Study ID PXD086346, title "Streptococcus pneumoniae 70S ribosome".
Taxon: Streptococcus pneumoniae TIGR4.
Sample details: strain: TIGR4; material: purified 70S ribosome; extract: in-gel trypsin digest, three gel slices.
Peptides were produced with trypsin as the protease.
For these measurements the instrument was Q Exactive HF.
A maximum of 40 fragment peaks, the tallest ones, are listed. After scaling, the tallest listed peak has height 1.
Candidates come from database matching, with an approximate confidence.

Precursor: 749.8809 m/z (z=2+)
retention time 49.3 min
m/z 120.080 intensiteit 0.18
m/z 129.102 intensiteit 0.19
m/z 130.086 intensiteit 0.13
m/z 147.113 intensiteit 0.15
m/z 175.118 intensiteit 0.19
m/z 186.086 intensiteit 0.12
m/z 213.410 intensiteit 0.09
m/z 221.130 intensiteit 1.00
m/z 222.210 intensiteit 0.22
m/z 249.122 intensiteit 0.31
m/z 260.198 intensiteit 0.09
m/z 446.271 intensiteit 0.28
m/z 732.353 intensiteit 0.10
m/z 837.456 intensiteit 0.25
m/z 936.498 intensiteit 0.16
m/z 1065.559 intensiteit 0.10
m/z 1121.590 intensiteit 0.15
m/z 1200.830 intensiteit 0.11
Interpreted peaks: 120.08 [immonium F], 129.10 [y1-H2O], 130.09 [y1-NH3], 147.11 [y1], 186.09 [internal GQ], 221.13 [a2], 249.12 [b2], 260.20 [y2], 837.46 [y7], 936.50 [y8], 1121.59 [y10]
Plausible peptides:
1. TFEGQVGKDNYLK	99%
Modified residues: none | Protein's organism: Streptococcus pneumoniae | Neutral mass: 1497.747 Da | Order not shown by the fragments: T1-F2, G4-Q5, G7-Y11